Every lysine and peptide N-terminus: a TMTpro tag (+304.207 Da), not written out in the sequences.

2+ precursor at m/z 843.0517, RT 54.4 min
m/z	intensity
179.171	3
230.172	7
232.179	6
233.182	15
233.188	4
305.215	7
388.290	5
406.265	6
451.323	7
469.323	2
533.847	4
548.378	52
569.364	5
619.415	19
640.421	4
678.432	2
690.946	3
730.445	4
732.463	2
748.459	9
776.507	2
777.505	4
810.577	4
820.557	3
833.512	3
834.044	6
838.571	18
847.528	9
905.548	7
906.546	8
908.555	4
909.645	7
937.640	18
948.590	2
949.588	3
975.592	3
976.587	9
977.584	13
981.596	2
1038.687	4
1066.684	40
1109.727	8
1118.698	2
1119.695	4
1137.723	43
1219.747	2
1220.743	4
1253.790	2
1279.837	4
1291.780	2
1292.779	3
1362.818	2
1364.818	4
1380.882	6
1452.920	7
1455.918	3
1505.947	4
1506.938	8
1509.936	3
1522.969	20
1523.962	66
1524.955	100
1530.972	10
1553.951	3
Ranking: {"TKVEAPK": 0.99}
Modified residues: only the fixed ones | Elemental formula: C58[13C]21H136N12[15N]6O20 | Mass error: +10.9 ppm | Share of listed intensity explained: 44% | Bonds covered: 6 of 6 | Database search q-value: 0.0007 | Protein match: Neurofilament medium polypeptide (Nefm, P08553) | Protein positions: 438-444 | Protein's organism: Mus musculus | Order not shown by the fragments: none
Annotated peaks: y1 = 451.323; y2 = 548.378; y3 = 619.415; y4 = 748.459; y5 = 847.528; y6 = 1279.837; y6^2 = 640.421; b1 = 406.265; b2 = 838.571; b3 = 937.640; b4 = 1066.684; b4^2 = 533.847; b5 = 1137.723; b5^2 = 569.364; y4-H2O = 730.445; b2-H2O = 820.557; a2 = 810.577; a3 = 909.645; a4 = 1038.687; a5 = 1109.727; p-H2O^2 = 834.044; int. KVEA = 732.463; tag ion = 305.215

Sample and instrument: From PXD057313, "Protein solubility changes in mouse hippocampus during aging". Organism: Mus musculus. Sample details: run type: fraction series; material: hippocampus; fraction: 8. The sample was digested using trypsin. Fragment spectra were generated by HCD and measured on Orbitrap Exploris 480.